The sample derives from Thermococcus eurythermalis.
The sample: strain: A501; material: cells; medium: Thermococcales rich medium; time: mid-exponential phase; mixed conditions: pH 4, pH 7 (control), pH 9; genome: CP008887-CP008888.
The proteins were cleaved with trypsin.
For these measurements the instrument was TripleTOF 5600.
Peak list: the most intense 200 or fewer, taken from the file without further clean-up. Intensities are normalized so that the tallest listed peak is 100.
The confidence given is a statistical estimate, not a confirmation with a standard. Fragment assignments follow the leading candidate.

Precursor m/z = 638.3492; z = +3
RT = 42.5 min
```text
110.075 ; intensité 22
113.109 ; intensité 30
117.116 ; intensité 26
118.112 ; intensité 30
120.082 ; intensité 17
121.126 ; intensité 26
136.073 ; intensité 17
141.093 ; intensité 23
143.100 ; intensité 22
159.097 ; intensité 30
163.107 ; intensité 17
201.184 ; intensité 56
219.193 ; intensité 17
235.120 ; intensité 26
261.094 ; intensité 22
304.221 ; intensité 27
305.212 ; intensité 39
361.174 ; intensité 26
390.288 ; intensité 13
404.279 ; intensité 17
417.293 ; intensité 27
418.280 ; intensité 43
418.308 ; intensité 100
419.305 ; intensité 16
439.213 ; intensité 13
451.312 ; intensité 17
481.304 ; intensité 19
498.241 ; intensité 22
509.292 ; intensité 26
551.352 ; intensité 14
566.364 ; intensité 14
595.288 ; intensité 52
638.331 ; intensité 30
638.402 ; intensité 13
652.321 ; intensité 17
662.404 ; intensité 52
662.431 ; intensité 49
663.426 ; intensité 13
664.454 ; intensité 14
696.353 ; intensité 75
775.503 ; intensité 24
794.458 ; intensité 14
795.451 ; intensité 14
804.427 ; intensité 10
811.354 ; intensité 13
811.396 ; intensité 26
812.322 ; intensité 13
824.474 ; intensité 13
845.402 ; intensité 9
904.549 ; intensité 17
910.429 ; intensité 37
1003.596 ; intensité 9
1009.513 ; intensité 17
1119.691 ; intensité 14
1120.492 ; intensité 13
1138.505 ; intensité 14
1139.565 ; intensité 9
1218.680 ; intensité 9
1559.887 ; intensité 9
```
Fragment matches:
y3: 361.174
y4: 498.241
y5: 595.288
y6: 696.353
y7: 811.354
y8: 910.429
y9: 1009.513
y10: 1138.505
b1: 418.308
b3: 662.431
b4: 775.503
b5: 904.549
b6: 1003.596
y10-H2O: 1120.492
a1: 390.288
whole tag: 305.212
reporter ion: 113.109
reporter ion: 117.116
reporter ion: 118.112
b1+i: 419.305
b3+i: 663.426
Matches: {"(+304.21)-LPFIEVVDTPHGER": "very strong"}
Formula: C80[13C]7H137N22[15N]O25
Error: -5.4 ppm
Intensity explained: 45%
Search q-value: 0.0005
Protein: Membrane protein (TEU_09600, A0A097QVQ9)
Observed mass: 1912.026 Da
Residues whose order the peaks leave open: P2-F3, G12-R14